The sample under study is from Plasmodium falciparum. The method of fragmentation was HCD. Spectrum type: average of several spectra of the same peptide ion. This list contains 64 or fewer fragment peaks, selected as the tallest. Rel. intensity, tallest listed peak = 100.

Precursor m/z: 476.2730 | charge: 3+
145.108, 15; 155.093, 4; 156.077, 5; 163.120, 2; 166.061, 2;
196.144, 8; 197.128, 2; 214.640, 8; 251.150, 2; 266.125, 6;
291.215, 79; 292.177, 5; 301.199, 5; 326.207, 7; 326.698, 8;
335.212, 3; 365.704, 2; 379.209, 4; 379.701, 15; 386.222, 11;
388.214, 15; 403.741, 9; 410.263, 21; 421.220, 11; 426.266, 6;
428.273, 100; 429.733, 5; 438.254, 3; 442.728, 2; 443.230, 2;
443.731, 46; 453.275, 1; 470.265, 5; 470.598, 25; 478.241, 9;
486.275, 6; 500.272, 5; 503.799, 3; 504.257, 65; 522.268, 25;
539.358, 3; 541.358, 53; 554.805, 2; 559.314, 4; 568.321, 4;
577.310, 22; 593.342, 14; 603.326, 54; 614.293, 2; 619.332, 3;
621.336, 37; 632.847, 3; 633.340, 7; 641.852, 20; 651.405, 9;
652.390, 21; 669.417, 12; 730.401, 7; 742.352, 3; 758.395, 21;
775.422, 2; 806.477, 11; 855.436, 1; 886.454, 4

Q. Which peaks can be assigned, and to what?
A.
mz,ion
145.108,cleaved tag
214.640,y2^2+
251.150,internal IH
266.125,internal HQ
291.215,y1
292.177,b1
326.698,y4-17^2+
335.212,y4^2+
379.209,internal HQI
379.701,b5^2+
403.741,y5^2+
410.263,y2-18
421.220,b2
428.273,y2
443.731,b6^2+
453.275,y6^2+
470.265,precursor-18^3+
470.598,precursor-17^3+
500.272,b7^2+
503.799,y7^2+
504.257,b3-18
522.268,b3
541.358,y3
559.314,y8-18^2+
568.321,y8^2+
593.342,a4
603.326,b4-18
621.336,b4
651.405,y4-18
652.390,y4-17
669.417,y4
730.401,a5
758.395,b5
806.477,y5
886.454,b6

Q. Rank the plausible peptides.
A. (itraq4)-FETVHQIHK(itraq4)
How sure: 0.99

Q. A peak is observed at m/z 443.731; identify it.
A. What appears at m/z 443.731 is b6^2+, namely the first 6 residues (FETVHQ), charge 2+.